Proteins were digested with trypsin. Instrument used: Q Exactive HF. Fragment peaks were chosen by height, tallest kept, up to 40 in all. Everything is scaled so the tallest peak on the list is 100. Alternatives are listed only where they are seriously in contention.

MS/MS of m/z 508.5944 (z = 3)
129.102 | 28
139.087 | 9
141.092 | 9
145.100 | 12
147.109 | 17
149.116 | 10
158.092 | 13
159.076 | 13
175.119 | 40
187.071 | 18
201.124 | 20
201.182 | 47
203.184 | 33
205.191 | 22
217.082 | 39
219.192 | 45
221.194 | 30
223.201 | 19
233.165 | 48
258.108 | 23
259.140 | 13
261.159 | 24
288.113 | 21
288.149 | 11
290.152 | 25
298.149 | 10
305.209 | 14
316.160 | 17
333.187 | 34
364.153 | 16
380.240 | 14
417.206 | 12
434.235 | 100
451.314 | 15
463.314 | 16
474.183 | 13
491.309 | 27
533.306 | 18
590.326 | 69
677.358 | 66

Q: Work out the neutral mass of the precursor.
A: Neutral mass = 3 × (m/z − 1.00728) = 1522.761 Da.

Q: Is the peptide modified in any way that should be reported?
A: No modification to report.

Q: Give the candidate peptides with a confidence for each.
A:
- IFTDAADLSGVTGTR | 99%

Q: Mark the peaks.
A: 158.092 = y1-NH3 | 159.076 = int TG | 175.119 = y1 | 187.071 = int DA | 201.124 = int LS | 217.082 = int TD | 233.165 = a2 | 258.108 = int DAA | 259.140 = y2-NH3 | 261.159 = b2 | 316.160 = y3-NH3 | 333.187 = y3 | 417.206 = y4-NH3 | 434.235 = y4 | 533.306 = y5 | 590.326 = y6 | 677.358 = y7